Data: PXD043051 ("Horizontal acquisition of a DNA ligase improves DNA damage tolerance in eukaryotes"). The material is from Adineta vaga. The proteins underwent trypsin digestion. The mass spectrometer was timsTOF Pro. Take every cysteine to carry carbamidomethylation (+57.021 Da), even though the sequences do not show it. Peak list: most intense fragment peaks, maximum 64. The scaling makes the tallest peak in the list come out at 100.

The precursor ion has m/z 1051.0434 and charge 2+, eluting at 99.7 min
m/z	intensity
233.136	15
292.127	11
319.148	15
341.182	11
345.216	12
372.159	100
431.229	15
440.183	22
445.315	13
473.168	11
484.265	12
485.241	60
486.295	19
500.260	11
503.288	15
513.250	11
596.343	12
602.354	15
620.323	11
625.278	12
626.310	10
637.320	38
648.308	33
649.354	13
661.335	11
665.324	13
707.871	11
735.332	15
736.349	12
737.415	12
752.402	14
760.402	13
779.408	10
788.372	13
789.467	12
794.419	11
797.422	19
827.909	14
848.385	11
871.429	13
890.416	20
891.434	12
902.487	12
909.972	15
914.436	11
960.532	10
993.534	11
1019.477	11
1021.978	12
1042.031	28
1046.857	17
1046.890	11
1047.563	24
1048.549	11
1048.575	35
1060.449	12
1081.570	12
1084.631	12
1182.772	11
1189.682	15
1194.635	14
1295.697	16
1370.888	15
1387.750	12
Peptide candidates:
1) (pyro)-QIM(ox)LYSATFPLTVDDFIK (prob. 90%)
Mods: cyclisation to pyroglutamate on the N-terminus and oxidation on M3
Theoretical neutral mass: 2100.0489 Da
Share of listed intensity explained: 32%
Cleavages seen: 8 of 17
Precursor neutral mass: 2100.072 Da
Ion assignments:
- b3, 372.159
- b4, 485.241
- y5, 637.320
- b5, 648.308
- p-H2O++, 1042.031
- y9, 1047.563
- y11, 1295.697
- b6, 735.332
- y10, 1194.635
- b7-H2O, 788.372